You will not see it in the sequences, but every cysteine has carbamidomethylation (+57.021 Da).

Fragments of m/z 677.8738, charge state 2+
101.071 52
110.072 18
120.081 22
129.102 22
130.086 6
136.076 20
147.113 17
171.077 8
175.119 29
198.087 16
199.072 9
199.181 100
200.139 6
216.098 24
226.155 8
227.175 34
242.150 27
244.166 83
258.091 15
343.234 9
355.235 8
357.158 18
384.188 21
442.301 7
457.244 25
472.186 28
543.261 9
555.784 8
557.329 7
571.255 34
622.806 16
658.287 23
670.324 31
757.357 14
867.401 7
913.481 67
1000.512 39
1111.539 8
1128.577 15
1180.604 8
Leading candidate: LLQSPCVDVVPK
Chance of being right: 99%
Calculated monoisotopic mass: 1353.7326 Da; Mass error: +0.3 ppm; Bond coverage: 8 of 11; Residues whose order the peaks leave open: P5-V7
Fragment matches:
101.071 52 immonium Q
110.072 18 none
120.081 22 none
129.102 22 y1-H2O
130.086 6 y1-NH3
136.076 20 none
147.113 17 y1
171.077 8 none
175.119 29 none
198.087 16 internal QS-H2O
199.072 9 none
199.181 100 a2
200.139 6 none
216.098 24 internal QS
226.155 8 y2-H2O
227.175 34 b2
242.150 27 internal LQ
244.166 83 y2
258.091 15 internal PC
343.234 9 y3
355.235 8 b3
357.158 18 internal PCV
384.188 21 none
442.301 7 y4
457.244 25 y8++
472.186 28 internal PCVD
543.261 9 none
555.784 8 y10-H2O++
557.329 7 y5
571.255 34 internal PCVDV
622.806 16 none
658.287 23 none
670.324 31 internal PCVDVV
757.357 14 none
867.401 7 none
913.481 67 y8
1000.512 39 y9
1111.539 8 y10-NH3
1128.577 15 y10
1180.604 8 none

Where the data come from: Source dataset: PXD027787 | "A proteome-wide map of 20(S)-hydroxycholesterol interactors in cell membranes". Biological source: Mus musculus. Experimental condition: strain: NIH3T3; material: cell lysate; extract: biotinylated 20(S)-hydroxycholesterol probe pulldown. Enzyme: trypsin. Acquired with HCD fragmentation.